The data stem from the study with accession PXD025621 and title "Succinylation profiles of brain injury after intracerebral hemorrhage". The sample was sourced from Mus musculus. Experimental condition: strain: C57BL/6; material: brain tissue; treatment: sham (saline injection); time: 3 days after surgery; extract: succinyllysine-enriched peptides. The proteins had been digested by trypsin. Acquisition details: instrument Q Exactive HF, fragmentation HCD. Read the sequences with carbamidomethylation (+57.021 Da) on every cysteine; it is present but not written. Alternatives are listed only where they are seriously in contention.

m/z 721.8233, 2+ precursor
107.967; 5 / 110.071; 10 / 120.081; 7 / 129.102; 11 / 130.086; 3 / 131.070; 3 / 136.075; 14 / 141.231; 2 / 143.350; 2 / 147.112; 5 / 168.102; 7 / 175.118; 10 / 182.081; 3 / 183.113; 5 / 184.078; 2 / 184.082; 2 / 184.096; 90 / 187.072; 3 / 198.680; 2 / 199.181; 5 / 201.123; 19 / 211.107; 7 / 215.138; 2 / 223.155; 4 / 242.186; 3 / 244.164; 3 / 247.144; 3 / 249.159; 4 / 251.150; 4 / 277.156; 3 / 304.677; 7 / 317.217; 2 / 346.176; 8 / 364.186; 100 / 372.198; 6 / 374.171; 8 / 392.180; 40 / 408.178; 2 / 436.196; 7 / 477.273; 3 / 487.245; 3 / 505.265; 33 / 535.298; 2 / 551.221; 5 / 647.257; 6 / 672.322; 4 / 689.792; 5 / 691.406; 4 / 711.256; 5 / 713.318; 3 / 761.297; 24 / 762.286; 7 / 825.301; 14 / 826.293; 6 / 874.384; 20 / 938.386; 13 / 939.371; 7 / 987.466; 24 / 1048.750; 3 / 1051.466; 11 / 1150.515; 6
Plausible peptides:
#1 K[Succinyl]YLLNCDNM[Oxidation]R (99%)
Explained intensity: 59%
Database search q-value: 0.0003
Protein: Presequence protease, mitochondrial (Pitrm1, Q8K411)
Protein positions: 770-779
Stretches of unproven order: K1-Y2, N8-M9
Peak identities: 364.186 a2, 392.180 b2, 505.265 b3, 987.466 y8-CH4SO, 761.297 y6-CH4SO, 874.384 y7-CH4SO, 201.123 a1, 825.301 y6, 136.075 imm. Y, 938.386 y7, 1051.466 y8, 175.118 y1, 374.171 b2-H2O, 436.196 y3, 372.198 y3-CH4SO, 647.257 y5-CH4SO, 711.256 y5, 551.221 y4, 249.159 int. YL-CO, 477.273 a3, 713.318 prec-NH3++, 277.156 int. YL